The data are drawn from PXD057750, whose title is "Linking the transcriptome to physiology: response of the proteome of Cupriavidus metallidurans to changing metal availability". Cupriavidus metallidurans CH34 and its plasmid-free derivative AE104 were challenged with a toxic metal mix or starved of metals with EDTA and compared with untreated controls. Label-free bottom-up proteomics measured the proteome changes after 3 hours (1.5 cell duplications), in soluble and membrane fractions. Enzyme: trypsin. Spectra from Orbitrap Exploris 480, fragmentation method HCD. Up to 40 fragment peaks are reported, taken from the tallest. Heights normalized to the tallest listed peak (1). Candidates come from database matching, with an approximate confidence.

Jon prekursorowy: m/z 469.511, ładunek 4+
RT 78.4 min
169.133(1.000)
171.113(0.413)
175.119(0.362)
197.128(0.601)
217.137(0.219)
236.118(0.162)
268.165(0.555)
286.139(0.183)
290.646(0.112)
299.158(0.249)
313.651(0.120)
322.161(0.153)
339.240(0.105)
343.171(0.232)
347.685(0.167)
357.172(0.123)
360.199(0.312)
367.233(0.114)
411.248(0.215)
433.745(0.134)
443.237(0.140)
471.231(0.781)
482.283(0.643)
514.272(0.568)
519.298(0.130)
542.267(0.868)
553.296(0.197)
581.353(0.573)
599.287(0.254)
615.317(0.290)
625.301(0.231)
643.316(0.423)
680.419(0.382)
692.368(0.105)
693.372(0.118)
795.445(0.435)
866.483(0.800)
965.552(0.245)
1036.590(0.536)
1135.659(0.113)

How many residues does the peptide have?
Number of residues: 18.

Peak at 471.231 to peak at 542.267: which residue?
It works out to 71.036, which fits alanine (A) (residue mass 71.037).

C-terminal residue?
Arginine (R)

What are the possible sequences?
* RDAQATPVAVADVVAHVR 99%

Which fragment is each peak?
{"175.12": "y1 +R", "411.25": "y3 +HV", "482.28": "y4 +A", "581.35": "y5 +V", "680.42": "y6 +V", "795.45": "y7 +D", "866.48": "y8 +A", "433.75": "y8(2+)", "965.55": "y9 +V", "1036.59": "y10 +A", "1135.66": "y11 +V", "343.17": "b3 +RDA", "471.23": "b4 +Q", "236.12": "b4(2+)", "542.27": "b5 +A", "643.32": "b6 +T", "322.16": "b6(2+)", "625.30": "b6-H2O", "313.65": "b6-NH3(2+)", "443.24": "a4", "514.27": "a5", "615.32": "a6", "169.13": "internal PV-CO", "171.11": "internal VA", "197.13": "internal PV", "268.17": "internal PVA", "286.14": "internal VAD", "367.23": "internal PVAV", "553.30": "internal PVAVAD"}

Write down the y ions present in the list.
y1, y3, y4, y5, y6, y7, y8, y9, y10 and y11.